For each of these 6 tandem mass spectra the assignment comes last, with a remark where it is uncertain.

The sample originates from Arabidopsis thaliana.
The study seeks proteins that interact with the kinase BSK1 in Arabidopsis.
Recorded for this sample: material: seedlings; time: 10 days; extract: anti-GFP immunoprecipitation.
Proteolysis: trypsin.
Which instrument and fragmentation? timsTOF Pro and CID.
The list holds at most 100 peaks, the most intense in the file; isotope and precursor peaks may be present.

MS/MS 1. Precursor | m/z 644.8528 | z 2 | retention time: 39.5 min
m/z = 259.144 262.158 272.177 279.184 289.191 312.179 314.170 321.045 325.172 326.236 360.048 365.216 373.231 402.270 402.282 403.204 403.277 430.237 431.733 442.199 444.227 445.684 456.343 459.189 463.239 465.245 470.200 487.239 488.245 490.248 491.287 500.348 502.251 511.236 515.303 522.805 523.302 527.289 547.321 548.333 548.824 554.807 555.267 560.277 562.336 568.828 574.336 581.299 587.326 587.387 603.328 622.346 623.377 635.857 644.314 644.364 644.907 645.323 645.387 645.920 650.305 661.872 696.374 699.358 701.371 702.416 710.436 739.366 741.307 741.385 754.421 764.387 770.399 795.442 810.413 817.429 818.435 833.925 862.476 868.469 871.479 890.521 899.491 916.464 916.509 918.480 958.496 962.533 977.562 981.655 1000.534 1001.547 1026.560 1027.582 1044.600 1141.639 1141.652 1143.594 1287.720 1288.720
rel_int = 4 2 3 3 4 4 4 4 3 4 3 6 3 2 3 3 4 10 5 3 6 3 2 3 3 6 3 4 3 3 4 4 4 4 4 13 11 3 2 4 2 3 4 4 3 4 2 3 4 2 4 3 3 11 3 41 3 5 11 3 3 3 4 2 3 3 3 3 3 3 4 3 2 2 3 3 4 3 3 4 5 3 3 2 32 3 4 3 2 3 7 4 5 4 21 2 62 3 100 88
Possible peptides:
- FPKVDNWIAAK - near certain
Calculated mass: 1287.6976 Da
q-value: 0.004
Termini: one end was not made by the enzyme
Peak assignments: 289.19 (y3), 402.27 (y4), 817.43 (y7), 916.51 (y8), 1044.60 (y9), 522.81 (y9++), 1141.64 (y10), 373.23 (b3), 587.33 (b5), 701.37 (b6), 444.23 (b7++), 1000.53 (b8), 1027.58 (y9-NH3), 527.29 (b9-H2O++), 635.86 (prec-H2O++), 1288.72 (prec), 523.30 (y9++ iso1)

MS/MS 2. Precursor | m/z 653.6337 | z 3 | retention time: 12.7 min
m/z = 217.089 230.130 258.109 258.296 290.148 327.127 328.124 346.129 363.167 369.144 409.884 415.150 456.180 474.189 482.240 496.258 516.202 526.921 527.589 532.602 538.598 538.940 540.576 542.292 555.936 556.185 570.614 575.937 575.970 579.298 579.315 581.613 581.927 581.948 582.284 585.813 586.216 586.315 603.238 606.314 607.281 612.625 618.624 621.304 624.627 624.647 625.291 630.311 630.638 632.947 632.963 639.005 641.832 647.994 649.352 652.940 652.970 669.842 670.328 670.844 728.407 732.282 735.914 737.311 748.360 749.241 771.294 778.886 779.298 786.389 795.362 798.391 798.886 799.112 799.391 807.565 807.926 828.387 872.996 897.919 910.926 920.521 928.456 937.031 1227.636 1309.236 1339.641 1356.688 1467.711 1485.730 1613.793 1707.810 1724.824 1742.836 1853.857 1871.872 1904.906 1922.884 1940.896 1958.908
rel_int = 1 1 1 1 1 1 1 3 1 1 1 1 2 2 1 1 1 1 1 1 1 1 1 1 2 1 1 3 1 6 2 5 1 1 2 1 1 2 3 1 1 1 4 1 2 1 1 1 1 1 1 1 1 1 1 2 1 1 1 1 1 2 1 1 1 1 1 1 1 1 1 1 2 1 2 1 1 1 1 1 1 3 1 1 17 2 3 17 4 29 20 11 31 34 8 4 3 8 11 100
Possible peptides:
- SEEQEEGSYRK[Carbamidomethyl]PSYGR - likely
Peak assignments: 482.24 (y4), 579.30 (y5), 290.15 (y5++), 920.52 (y7), 542.29 (y8++), 585.81 (y9++), 1227.64 (y10), 1356.69 (y11), 1485.73 (y12), 1613.79 (y13), 538.60 (y13+++), 1742.84 (y14), 581.61 (y14+++), 1871.87 (y15), 624.63 (y15+++), 346.13 (b3), 474.19 (b4), 603.24 (b5), 732.28 (b6), 669.84 (y11-H2O++), 670.33 (y11-NH3++), 1467.71 (y12-H2O), 798.39 (y13-H2O++), 798.89 (y13-NH3++), 1724.82 (y14-H2O), 1853.86 (y15-H2O), 456.18 (b4-H2O), 771.29 (b7-H2O), 1958.91 (prec), 516.20 (internal-EEQE), 581.95 (y14+++ iso1), 582.28 (y14+++ iso2), 799.39 (y13-NH3++ iso1)

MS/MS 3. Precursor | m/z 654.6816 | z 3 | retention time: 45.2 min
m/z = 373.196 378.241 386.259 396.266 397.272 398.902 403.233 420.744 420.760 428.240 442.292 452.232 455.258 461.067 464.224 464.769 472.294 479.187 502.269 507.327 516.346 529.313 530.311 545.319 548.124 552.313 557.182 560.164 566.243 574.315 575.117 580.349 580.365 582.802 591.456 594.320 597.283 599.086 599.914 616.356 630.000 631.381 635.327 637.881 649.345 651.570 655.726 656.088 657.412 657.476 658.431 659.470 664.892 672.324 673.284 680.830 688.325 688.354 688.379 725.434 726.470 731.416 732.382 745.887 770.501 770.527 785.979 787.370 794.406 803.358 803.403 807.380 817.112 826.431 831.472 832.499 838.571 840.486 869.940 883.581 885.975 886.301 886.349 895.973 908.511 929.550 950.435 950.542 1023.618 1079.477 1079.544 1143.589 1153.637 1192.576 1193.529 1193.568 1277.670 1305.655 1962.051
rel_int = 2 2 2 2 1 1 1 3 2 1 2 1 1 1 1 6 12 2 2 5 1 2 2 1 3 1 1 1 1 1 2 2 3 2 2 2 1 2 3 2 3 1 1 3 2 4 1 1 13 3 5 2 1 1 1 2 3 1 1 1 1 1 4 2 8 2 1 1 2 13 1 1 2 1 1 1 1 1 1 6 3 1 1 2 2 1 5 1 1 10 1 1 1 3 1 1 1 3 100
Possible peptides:
- DRTSIDDFEIIK[Carbamidomethyl]PISR - very likely
Calculated mass: 1961.0218 Da
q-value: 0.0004
Peak assignments: 472.29 (y4), 657.41 (y5), 770.50 (y6), 883.58 (y7), 442.29 (y7++), 580.35 (y9++), 688.33 (b6), 803.36 (b7), 950.44 (b8), 1079.48 (b9), 1192.58 (b10), 1305.66 (b11), 745.89 (b12++), 794.41 (b13++), 455.26 (y4-NH3), 885.98 (b15-NH3++), 1962.05 (prec), 396.27 (internal-IK[Carbamidomethyl]P), 397.27 (internal-IK[Carbamidomethyl]P iso1)

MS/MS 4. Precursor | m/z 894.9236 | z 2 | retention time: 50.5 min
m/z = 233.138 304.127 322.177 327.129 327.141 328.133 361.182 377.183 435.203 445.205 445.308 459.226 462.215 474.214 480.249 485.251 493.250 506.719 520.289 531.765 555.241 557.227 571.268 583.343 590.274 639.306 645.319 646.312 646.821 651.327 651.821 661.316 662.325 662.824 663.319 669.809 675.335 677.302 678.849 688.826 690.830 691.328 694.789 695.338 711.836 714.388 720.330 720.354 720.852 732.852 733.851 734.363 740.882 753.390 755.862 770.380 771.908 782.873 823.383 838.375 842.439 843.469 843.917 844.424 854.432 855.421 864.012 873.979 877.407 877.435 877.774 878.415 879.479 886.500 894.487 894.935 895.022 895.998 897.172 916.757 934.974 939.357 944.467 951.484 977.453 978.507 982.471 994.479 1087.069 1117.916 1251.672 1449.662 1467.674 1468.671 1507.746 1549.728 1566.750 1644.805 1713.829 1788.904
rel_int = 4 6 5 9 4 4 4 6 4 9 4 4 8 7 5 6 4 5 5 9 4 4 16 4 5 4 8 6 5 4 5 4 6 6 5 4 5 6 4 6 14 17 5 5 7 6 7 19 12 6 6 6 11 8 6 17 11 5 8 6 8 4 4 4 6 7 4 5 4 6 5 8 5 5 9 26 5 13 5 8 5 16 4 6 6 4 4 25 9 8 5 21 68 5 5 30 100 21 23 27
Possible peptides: no confident match

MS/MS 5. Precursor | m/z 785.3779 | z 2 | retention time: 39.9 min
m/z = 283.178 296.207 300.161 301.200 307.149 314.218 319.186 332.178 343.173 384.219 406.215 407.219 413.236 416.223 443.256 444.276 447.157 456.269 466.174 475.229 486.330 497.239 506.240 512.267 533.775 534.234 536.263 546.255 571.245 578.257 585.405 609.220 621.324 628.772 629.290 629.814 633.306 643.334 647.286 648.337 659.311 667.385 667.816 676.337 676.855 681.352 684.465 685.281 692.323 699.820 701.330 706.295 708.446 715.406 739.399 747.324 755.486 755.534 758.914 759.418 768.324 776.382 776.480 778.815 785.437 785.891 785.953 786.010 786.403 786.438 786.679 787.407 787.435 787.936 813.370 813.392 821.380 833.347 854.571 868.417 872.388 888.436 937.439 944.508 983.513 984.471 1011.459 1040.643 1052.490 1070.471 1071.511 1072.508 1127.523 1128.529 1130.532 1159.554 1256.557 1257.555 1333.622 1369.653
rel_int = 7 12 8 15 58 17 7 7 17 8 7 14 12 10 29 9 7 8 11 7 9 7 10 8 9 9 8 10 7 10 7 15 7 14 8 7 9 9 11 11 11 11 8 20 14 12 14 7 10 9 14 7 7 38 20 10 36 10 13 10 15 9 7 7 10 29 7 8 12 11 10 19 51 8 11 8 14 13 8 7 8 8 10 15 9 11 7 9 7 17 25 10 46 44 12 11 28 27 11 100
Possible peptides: no peptide assigned

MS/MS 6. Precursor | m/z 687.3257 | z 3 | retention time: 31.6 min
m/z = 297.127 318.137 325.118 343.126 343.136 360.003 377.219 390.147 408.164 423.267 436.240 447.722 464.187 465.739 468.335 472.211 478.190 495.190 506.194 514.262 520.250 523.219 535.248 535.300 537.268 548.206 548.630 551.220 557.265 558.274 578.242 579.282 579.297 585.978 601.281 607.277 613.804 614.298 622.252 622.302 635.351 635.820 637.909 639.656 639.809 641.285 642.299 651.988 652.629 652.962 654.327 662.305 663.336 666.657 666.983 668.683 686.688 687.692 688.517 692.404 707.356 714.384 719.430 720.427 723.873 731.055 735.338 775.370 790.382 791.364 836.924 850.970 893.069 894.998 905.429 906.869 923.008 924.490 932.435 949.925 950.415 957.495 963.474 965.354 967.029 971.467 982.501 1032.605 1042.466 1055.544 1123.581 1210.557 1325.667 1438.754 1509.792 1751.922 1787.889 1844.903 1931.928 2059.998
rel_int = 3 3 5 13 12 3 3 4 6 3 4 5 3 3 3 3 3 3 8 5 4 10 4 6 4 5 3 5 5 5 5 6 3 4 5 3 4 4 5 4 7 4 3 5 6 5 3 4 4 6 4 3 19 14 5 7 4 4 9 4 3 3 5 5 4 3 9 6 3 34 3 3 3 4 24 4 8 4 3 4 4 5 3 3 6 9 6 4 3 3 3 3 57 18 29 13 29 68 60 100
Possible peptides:
- [Carbamidomethyl]-ASGDYAIVIAHNPDSDTTR - likely
- ASGD[Carbamidomethyl]YAIVIAHNPDSDTTR - long shot
These differ only in where the modification sits.
Protein match: Large ribosomal subunit protein uL2z (RPL8A, P46286)
Peak assignments, taking the likeliest candidate: 377.22 (y3), 579.28 (y5), 791.36 (y7), 1042.47 (y9), 557.27 (y10++), 613.80 (y11++), 1325.67 (y12), 663.34 (y12++), 1438.75 (y13), 1509.79 (y14), 836.92 (y15++), 1787.89 (y16), 1844.90 (y17), 1931.93 (y18), 551.22 (b5), 622.25 (b6), 735.34 (b7), 654.33 (y12-H2O++), 523.22 (a5), 2060.00 (prec), 318.14 (internal-DTT)